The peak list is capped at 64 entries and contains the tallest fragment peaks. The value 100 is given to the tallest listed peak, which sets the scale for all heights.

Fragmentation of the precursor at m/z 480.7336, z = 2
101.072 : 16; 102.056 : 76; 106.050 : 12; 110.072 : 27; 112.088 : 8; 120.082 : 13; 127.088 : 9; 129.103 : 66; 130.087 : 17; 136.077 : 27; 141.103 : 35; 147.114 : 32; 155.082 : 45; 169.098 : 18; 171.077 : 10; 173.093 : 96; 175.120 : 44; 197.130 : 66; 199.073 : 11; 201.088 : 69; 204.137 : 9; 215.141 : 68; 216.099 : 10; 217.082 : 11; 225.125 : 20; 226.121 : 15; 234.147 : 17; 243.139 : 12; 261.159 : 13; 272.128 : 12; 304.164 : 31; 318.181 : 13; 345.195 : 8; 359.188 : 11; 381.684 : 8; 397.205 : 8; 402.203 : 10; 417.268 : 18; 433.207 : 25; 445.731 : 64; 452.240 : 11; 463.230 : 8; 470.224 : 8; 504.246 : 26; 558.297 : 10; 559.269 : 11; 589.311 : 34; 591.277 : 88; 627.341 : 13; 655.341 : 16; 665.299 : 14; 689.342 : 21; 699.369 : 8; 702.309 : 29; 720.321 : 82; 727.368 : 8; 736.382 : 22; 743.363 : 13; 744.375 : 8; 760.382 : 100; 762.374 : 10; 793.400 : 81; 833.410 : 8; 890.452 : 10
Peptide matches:
* AEAMRPAQS	very high
Mods: none
Calculated monoisotopic mass: 959.4495 Da
Explained intensity: 29%
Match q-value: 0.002
Peptide ends: one end was not made by the enzyme
Order not fixed by the main ion series: A1-E2, P6-A7
Fragment matches:
- 101.072: imm Q
- 102.056: imm E
- 106.050: y1
- 112.088: imm R-NH3
- 173.093: a2
- 201.088: b2
- 216.099: y2-H2O
- 217.082: y2-NH3
- 272.128: b3
- 359.188: int(AMR)
- 402.203: y4
- 558.297: y5
- 559.269: b5
- 689.342: y6
- 699.369: a7
- 727.368: b7
- 743.363: y7-NH3
- 760.382: y7

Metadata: The sample was taken from Bombyx mori. Peptides were generated by digestion with trypsin. Instrument and fragmentation method: Orbitrap Exploris 480, HCD.